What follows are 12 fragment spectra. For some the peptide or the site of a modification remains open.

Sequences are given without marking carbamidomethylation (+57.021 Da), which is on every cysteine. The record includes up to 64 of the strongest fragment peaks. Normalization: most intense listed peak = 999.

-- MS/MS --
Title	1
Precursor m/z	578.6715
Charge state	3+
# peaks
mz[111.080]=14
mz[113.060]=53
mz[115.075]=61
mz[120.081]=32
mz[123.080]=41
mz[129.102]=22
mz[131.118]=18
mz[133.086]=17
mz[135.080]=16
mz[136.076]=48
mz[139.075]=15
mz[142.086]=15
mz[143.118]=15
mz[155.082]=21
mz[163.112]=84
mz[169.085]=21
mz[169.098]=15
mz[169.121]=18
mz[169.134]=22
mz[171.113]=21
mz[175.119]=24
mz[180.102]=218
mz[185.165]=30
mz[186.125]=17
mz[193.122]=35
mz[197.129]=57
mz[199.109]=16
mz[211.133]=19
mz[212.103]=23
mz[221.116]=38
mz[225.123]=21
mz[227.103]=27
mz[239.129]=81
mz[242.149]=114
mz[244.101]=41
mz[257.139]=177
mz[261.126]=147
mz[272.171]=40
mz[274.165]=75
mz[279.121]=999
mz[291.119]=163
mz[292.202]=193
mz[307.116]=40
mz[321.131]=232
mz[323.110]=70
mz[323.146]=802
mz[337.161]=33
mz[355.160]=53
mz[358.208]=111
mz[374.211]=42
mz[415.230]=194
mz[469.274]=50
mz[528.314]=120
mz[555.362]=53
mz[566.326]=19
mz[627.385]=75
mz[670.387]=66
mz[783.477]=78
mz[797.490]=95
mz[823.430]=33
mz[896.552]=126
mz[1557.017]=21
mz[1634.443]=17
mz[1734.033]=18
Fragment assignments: 415.230: y5 | 528.314: y6 | 242.149: b2 | 358.208: y4 | 797.490: y9 | 627.385: y7 | 469.274: b4 | 823.430: b7 | 129.102: y1-H2O | 225.123: b2-NH3 | 566.326: b5 | 186.125: y2-H2O
Top candidate: IQINPEQIGLVIGPGGK picked at isotope +1
Certainty: very strong
PTMs: none | Observed mass: 1732.993 Da (M+1 peak) | Order taken from the database: I1-Q2, I3-N4, E6-Q7, G9-L10, P14-K17

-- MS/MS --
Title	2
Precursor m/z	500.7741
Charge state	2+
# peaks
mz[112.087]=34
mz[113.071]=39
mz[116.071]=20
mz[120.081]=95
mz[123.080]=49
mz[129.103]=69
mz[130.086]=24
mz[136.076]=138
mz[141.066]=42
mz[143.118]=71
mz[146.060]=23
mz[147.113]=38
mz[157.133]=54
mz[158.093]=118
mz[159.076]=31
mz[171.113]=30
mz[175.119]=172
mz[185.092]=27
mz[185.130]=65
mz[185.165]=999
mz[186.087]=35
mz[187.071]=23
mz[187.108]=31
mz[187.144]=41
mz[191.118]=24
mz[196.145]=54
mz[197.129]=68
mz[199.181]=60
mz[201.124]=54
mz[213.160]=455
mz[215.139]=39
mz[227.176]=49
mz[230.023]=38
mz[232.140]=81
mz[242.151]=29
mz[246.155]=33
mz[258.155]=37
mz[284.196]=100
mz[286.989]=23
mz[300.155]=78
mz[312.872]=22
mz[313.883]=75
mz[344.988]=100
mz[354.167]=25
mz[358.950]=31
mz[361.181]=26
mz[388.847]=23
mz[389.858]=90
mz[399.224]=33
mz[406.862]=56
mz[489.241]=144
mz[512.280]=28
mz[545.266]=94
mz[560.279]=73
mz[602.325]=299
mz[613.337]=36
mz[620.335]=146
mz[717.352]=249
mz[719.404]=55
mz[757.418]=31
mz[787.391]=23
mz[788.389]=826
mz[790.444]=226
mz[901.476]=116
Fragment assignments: 185.165: a2 | 788.389: y7 | 213.160: b2 | 602.325: y5 | 717.352: y6 | 175.119: y1 | 489.241: y4 | 158.093: y1-NH3 | 901.476: y8 | 284.196: b3 | 232.140: y2 | 300.155: internal LAD | 185.130: internal LA | 157.133: internal LA-CO | 112.087: imm(R-NH3) | 399.224: b4 | 159.076: internal AD-CO | 242.151: internal IQ | 361.181: y3 | 187.071: internal AD
Top candidate: VLADIQQ[+0.9840]GR
Certainty: strong
Competing matches: VLADIQ[+0.9840]QGR (very weak)
The peaks do not settle the modification site.
PTMs: deamidation on Q7 | Error: -1.3 ppm | Observed mass: 999.534 Da | Order taken from the database: none

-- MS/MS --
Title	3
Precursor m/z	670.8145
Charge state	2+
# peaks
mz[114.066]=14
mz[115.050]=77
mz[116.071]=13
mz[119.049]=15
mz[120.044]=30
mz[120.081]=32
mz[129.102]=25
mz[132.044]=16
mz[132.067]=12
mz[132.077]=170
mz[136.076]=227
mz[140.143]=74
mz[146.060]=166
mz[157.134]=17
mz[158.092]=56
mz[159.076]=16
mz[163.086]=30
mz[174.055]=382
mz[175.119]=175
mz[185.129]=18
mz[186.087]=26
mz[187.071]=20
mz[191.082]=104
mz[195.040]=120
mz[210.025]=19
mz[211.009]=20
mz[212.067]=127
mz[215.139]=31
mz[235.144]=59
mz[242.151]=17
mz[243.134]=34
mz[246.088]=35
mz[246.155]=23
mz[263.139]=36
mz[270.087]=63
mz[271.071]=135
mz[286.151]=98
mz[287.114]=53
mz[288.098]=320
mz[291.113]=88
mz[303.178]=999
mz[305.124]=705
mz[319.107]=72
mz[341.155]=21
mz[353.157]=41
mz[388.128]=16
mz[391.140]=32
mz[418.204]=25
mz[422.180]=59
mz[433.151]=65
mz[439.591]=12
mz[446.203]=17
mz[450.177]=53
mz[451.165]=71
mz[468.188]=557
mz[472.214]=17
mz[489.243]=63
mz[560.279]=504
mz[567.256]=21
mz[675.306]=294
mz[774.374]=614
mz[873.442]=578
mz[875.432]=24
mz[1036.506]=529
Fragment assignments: 303.178: y2 | 305.124: b2 | 774.374: y7 | 873.442: y8 | 468.188: b3 | 1036.506: y9 | 560.279: y5 | 288.098: b2-NH3 | 675.306: y6 | 136.076: imm(Y) | 175.119: y1 | 286.151: y2-NH3 | 451.165: b3-NH3 | 489.243: y4 | 235.144: internal YV-CO | 158.092: y1-NH3 | 450.177: b3-H2O | 287.114: b2-H2O | 263.139: internal YV | 418.204: y3 | 567.256: b4 | 187.071: internal DA | 472.214: y4-NH3 | 159.076: internal DA-CO
Top candidate: NW[+3.9949]YVVDAADQR
Certainty: strong
PTMs: oxidation to kynurenine on W2 | Error: -0.9 ppm | Observed mass: 1339.614 Da | Order taken from the database: N1-W2

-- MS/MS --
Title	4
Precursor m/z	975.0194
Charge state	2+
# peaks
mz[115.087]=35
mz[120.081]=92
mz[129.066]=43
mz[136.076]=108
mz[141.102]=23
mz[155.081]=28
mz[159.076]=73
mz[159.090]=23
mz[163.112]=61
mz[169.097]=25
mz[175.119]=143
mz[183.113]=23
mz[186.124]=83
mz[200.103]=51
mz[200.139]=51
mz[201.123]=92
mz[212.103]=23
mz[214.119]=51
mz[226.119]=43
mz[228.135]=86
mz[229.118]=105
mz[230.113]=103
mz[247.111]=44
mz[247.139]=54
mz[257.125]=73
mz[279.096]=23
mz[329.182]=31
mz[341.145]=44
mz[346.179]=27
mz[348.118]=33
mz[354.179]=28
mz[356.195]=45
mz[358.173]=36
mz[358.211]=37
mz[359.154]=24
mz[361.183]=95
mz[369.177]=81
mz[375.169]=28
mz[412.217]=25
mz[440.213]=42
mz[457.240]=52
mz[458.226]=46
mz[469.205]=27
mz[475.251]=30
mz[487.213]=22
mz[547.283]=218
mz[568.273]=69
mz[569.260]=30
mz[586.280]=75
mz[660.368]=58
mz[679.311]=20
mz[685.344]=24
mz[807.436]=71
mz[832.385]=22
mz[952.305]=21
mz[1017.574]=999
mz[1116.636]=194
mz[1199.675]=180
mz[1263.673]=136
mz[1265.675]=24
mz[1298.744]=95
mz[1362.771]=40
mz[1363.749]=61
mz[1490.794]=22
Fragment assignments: 1017.574: y9 | 547.283: y5 | 1116.636: y10 | 1199.675: y11-CH4SO | 175.119: y1 | 1263.673: y11 | 229.118: b2 | 230.113: internal TGA | 1298.744: y12-CH4SO | 361.183: y3 | 201.123: a2 | 120.081: imm(F) | 228.135: internal QV | 369.177: b4-H2O | 586.280: b6 | 159.076: internal TG | 257.125: internal GAQ | 807.436: y7 | 568.273: b6-H2O | 660.368: y6 | 200.139: internal QV-CO | 200.103: internal AQ | 458.226: b5 | 356.195: internal GAQV | 247.111: internal VM[+15.9949] | 129.066: internal GA | 440.213: b5-H2O | 358.211: internal PLF | 358.173: internal TGAQ | 569.260: b6-NH3 | 375.169: internal QVM[+15.9949] | 346.179: internal VM[+15.9949]V | 685.344: b7 | 359.154: internal ETGA | 212.103: internal TGA-H2O | 1490.794: y13 | 832.385: b8
Top candidate: VETGAQVM[+15.9949]VPLFISVGER picked at isotope +1
Certainty: very strong
PTMs: oxidation on M8 | Observed mass: 1948.024 Da (M+1 peak) | Order taken from the database: V1-E2, T3-A5, P10-L11, S14-V15, G16-E17

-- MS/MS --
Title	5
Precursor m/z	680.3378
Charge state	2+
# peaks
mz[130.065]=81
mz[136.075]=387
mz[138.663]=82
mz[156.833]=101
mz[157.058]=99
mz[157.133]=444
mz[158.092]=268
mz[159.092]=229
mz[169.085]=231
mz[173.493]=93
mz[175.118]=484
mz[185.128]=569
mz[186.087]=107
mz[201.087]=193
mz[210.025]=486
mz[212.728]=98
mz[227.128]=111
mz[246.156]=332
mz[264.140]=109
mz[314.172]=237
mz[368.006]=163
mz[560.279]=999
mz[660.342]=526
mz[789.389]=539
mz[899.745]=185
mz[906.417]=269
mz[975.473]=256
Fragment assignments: 185.128: b2 | 789.389: y8 | 660.342: y7 | 175.118: y1 | 157.133: a2 | 246.156: y2 | 158.092: y1-NH3 | 975.473: y9 | 314.172: b3 | 159.092: imm(W) | 201.087: internal AE | 186.087: internal AN
Top candidate: LAEAWQ[+0.9840]TAGANAR
Certainty: moderate
Competing matches: LAEAWQTAGAN[+0.9840]AR (very weak)
The peaks do not settle the modification site.
Observed mass: 1358.661 Da

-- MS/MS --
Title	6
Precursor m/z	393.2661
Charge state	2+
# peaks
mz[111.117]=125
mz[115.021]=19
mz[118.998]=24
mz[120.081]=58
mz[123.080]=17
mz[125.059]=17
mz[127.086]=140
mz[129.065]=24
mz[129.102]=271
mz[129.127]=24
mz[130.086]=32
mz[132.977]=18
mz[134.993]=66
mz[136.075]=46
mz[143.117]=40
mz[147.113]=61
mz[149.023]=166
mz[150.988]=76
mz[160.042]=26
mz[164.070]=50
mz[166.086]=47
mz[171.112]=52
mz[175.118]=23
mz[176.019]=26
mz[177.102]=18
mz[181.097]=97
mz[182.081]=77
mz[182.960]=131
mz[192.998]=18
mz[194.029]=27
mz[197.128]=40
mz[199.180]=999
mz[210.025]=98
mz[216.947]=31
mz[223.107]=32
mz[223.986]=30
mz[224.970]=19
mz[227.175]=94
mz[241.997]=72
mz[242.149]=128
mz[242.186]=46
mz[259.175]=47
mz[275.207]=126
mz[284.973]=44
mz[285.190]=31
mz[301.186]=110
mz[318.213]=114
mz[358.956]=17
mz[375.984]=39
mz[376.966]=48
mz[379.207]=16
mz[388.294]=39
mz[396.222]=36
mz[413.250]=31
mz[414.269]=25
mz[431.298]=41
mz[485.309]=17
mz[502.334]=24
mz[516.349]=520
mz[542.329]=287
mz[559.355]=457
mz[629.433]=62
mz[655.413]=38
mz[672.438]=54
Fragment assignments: 199.180: a2 | 559.355: y5 | 542.329: y5-NH3 | 129.102: y1-H2O | 242.149: internal IGA | 318.213: y2 | 301.186: y2-NH3 | 227.175: b2 | 147.113: y1 | 672.438: y6 | 171.112: internal IG | 431.298: y3 | 143.117: internal IG-CO | 655.413: y6-NH3 | 130.086: y1-NH3 | 285.190: internal LK[+43.0058] | 413.250: internal GALK[+43.0058] | 414.269: y3-NH3 | 129.065: internal GA | 502.334: y4 | 485.309: y4-NH3
Top candidate: LIGALK[+43.0058]K
Certainty: strong
PTMs: carbamylation on K6 | Error: +0.7 ppm | Observed mass: 784.518 Da | Order taken from the database: none

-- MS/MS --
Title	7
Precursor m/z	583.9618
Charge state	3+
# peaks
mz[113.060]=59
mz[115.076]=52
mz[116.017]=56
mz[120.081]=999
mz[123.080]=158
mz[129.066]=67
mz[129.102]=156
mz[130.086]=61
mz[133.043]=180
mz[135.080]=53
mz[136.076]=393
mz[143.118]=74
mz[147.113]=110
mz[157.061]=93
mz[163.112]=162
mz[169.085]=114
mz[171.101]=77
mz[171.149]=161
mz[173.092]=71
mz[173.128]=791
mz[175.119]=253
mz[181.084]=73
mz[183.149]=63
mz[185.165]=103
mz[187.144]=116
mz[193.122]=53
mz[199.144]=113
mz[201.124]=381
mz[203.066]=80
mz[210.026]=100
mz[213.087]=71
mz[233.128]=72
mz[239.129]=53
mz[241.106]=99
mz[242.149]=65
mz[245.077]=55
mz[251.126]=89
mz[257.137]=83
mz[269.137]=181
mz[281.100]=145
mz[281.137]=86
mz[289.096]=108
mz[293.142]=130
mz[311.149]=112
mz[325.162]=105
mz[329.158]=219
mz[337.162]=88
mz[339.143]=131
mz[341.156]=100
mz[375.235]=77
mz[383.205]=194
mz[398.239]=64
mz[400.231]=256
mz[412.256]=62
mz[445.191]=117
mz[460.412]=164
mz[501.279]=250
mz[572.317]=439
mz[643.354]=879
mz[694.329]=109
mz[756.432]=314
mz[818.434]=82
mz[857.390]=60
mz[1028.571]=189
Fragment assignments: 120.081: imm(F) | 643.354: y6 | 173.128: a2 | 572.317: y5 | 201.124: b2 | 756.432: y7 | 400.231: y3 | 175.119: y1 | 501.279: y4 | 383.205: y3-NH3 | 133.043: imm(C(cam)) | 445.191: b4 | 289.096: internal CQ | 173.092: internal AT | 245.077: internal ED
Top candidate: SLEDLCQFLAATPQR picked at isotope +1
Certainty: very strong
PTMs: only the fixed ones | Observed mass: 1748.864 Da (M+1 peak) | Order taken from the database: S1-L2, E3-D4, L5-F8, P13-Q14

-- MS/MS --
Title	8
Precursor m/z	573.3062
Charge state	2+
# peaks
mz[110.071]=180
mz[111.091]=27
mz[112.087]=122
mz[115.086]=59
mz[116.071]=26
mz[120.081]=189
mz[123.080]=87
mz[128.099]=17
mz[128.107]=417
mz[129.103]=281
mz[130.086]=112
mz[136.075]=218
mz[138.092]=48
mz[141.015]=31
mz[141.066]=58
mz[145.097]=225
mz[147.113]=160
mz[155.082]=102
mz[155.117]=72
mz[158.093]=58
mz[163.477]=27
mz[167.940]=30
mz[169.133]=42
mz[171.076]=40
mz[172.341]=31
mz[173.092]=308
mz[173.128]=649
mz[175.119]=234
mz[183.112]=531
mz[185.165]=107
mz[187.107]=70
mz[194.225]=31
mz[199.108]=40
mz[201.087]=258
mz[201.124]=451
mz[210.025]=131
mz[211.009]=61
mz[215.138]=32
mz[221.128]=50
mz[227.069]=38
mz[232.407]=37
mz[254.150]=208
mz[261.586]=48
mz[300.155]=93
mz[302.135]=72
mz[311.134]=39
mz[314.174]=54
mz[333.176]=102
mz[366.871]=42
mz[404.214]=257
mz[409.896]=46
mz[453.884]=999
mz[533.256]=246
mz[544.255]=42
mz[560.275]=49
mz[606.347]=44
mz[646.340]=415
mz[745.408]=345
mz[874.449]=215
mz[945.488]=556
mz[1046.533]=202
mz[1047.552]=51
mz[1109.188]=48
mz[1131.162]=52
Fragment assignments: 173.128: a2 | 945.488: y9 | 183.112: b2-H2O | 201.124: b2 | 646.340: y6 | 745.408: y7 | 173.092: internal TA | 129.103: y1-H2O | 201.087: internal AE | 404.214: y4 | 533.256: y5 | 145.097: internal TA-CO | 874.449: y8 | 254.150: b3-H2O | 1046.533: y10 | 147.113: y1 | 130.086: y1-NH3 | 333.176: y3 | 155.082: internal TA-H2O | 300.155: internal AEV | 302.135: internal TAE
Top candidate: VTAEVIEAGQ[+0.9840]K
Certainty: very strong
PTMs: deamidation on Q10 | Error: +0.2 ppm | Observed mass: 1144.598 Da | Order taken from the database: G9-Q10

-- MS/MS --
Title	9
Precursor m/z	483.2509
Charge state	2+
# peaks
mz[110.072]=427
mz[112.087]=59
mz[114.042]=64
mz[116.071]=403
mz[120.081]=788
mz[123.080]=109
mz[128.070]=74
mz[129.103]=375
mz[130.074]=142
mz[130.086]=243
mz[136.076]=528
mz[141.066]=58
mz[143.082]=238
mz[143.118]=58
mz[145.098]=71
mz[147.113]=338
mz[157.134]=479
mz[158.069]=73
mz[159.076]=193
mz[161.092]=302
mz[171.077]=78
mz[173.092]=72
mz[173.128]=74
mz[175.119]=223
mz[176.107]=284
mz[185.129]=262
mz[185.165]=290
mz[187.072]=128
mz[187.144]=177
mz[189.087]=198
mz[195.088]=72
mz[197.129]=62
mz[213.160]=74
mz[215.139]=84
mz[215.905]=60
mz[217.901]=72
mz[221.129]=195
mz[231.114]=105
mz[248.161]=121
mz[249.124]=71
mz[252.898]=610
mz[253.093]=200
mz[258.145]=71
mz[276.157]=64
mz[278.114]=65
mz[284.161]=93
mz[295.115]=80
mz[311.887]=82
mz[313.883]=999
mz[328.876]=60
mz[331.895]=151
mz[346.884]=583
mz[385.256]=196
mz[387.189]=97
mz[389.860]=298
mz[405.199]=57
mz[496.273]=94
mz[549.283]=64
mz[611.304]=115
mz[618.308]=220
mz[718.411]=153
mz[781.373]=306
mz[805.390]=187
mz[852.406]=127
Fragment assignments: 136.076: imm(Y) | 157.134: a2 | 129.103: y1-H2O | 147.113: y1 | 781.373: y7 | 185.129: b2 | 130.086: y1-NH3 | 618.308: y6 | 852.406: y8 | 387.189: y3-H2O | 258.145: y2-H2O | 278.114: internal YGG | 276.157: y2 | 405.199: y3
Top candidate: IAYGGVQ[+0.9840]EK
Certainty: very strong
PTMs: deamidation on Q7 | Error: +0.7 ppm | Observed mass: 964.487 Da | Order taken from the database: G4-V6

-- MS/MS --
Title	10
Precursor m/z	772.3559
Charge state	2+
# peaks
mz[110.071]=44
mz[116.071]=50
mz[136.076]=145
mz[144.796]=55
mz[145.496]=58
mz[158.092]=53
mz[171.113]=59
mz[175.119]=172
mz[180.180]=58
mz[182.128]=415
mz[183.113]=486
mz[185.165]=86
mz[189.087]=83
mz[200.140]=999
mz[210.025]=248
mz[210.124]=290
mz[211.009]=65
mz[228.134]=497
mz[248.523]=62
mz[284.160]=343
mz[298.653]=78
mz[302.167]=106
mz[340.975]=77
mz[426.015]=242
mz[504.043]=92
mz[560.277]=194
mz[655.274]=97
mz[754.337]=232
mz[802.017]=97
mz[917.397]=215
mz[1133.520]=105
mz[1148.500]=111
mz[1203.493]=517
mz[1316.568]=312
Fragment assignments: 200.140: a2 | 1203.493: y10 | 228.134: b2 | 1316.568: y11 | 210.124: b2-H2O | 754.337: y6 | 917.397: y7 | 175.119: y1 | 136.076: imm(Y) | 655.274: y5 | 189.087: internal ST | 171.113: internal LG | 158.092: y1-NH3
Top candidate: QVLGNDYVM[+31.9898]STER
Certainty: strong
PTMs: dioxidation on M9 | Error: -0.8 ppm | Observed mass: 1542.697 Da | Order taken from the database: Q1-V2, G4-D6, M9-E12

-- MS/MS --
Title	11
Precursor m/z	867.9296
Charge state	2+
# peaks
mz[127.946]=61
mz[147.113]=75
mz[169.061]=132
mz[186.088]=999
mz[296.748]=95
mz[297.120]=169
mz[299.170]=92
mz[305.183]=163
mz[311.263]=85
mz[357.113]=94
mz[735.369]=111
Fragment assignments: 186.088: b2 | 305.183: y3 | 169.061: b2-NH3 | 299.170: b3 | 147.113: y1
Top candidate: GQIEGQATTN[+0.9840]GTATVSAK
Certainty: weak
Observed mass: 1733.845 Da

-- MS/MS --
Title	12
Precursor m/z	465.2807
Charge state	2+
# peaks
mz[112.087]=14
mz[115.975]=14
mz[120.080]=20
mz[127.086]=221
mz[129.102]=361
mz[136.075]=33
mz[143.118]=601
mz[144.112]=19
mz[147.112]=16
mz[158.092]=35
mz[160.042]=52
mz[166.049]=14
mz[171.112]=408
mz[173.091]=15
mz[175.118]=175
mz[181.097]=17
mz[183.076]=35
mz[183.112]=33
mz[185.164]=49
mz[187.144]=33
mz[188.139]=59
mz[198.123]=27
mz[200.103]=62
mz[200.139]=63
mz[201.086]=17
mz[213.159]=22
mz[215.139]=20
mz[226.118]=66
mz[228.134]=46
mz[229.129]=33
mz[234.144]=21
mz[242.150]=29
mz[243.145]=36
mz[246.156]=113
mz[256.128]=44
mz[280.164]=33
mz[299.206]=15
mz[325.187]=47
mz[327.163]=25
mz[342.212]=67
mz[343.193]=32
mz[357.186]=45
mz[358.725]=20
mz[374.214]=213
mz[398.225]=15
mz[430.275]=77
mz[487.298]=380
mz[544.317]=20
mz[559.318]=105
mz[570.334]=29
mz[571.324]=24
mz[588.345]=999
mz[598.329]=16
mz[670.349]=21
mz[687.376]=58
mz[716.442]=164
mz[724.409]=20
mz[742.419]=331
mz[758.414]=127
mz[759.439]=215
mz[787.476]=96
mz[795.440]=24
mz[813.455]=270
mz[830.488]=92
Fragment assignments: 588.345: y5 | 143.118: a2 | 171.112: b2 | 487.298: y4 | 742.419: y6-NH3 | 813.455: y7-NH3 | 759.439: y6 | 374.214: y3 | 175.118: y1 | 246.156: y2 | 830.488: y7 | 342.212: b3 | 200.103: internal QA | 325.187: b3-NH3 | 357.186: y3-NH3 | 243.145: internal AK[+43.0058] | 158.092: y1-NH3 | 187.144: internal TL-CO | 229.129: y2-NH3 | 570.334: y5-H2O | 242.150: internal LQ | 571.324: y5-NH3 | 215.139: internal TL | 112.087: imm(R-NH3)
Top candidate: VAK[+43.0058]TLQAR
Certainty: strong
PTMs: carbamylation on K3 | Error: +1.5 ppm | Observed mass: 928.547 Da | Order taken from the database: none

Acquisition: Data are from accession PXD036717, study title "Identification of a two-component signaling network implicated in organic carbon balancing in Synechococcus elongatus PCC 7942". Species sampled: Synechococcus elongatus PCC 7942 = FACHB-805. APEX2 proximity labeling with biotin phenol and H2O2, streptavidin enrichment, SDS-PAGE, in-gel trypsin digestion; nanoLC C18 with Easy-nLC 1000, Q Exactive, top-15 DDA with HCD. Proteolysis was carried out with trypsin. Acquisition was done on Q Exactive. These are deconvoluted peaks, so an ion of higher charge, the precursor included, can appear at its 1+ m/z.